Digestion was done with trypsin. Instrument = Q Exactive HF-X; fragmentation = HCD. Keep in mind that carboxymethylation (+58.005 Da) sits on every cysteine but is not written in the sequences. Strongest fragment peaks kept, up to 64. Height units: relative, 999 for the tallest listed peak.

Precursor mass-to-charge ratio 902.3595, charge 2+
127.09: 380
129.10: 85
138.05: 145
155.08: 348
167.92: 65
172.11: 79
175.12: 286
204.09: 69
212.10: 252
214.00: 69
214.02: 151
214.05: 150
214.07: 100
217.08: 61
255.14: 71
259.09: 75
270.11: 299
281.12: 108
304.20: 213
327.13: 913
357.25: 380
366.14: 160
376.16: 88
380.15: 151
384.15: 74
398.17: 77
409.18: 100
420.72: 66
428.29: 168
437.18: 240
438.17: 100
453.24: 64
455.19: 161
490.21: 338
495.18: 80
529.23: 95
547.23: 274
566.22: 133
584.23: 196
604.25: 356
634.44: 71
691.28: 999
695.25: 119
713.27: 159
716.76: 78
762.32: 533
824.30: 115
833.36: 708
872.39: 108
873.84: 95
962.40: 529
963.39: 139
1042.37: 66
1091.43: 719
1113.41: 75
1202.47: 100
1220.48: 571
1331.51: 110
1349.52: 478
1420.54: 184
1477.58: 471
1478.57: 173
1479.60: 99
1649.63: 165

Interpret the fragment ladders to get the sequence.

The precursor at m/z 902.3595, charge 2+, has a neutral mass of 1802.704 Da.

In the y series, reading runs from the C-terminus and begins at water plus a proton (19.018):
y1 175.12: +156.10 = R
y 490.21: +315.09 = a stretch that the mass alone does not identify
y 547.23: +57.02 = G
y 604.25: +57.02 = G
y 691.28: +87.03 = S
y 762.32: +71.04 = A
y 833.36: +71.04 = A
y 962.40: +129.04 = E
y 1091.43: +129.03 = E
y 1220.48: +129.05 = E
y 1349.52: +129.04 = E
y 1420.54: +71.02 = A
y 1477.58: +57.04 = G
y 1649.63: +172.05 = a gap that fits D + G (order open)
Gap from the last y ion to MH+: 154.08 = a gap that fits G + P (order open)

b ions, from the N-terminus, starting at a proton (1.007):
b2 155.08: +154.07 = a gap that fits G + P (order open)
b3 212.10: +57.02 = G
b4 327.13: +115.03 = D
b5 384.15: +57.02 = G
b6 455.19: +71.04 = A
b7 584.23: +129.04 = E
b8 713.27: +129.04 = E

Sequence with mass gaps: [154.07]GDGAEEEEAASGG[315.09]R.

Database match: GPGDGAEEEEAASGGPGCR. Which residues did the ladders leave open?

The gap of 154.07 is GP, calculated 154.074.
The gap of 315.09 is PGC[Carboxymethyl], calculated 315.089.
Whole peptide: calculated 1802.701 Da, measured 1802.704.

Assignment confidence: 0.99
Annotated peaks:
  691.28 y7
  327.13 b4
  1091.43 y11
  833.36 y9
  1220.48 y12
  762.32 y8
  962.40 y10
  1349.52 y13
  1477.58 y15
  127.09 a2
  604.25 y6
  155.08 b2
  490.21 y4
  270.11 PGD internal
  175.12 y1
  547.23 y5
  212.10 b3
  437.18 b6-H2O
  584.23 b7
  1420.54 y14
  1649.63 y17
  455.19 b6
  366.14 b5-H2O
  713.27 b8
  566.22 b7-H2O
  695.25 b8-H2O
  824.30 b9-H2O
  1331.51 y13-H2O
  1202.47 y12-H2O
  873.84 y18^2
  398.17 PGDGA internal
  259.09 EE internal
  384.15 b5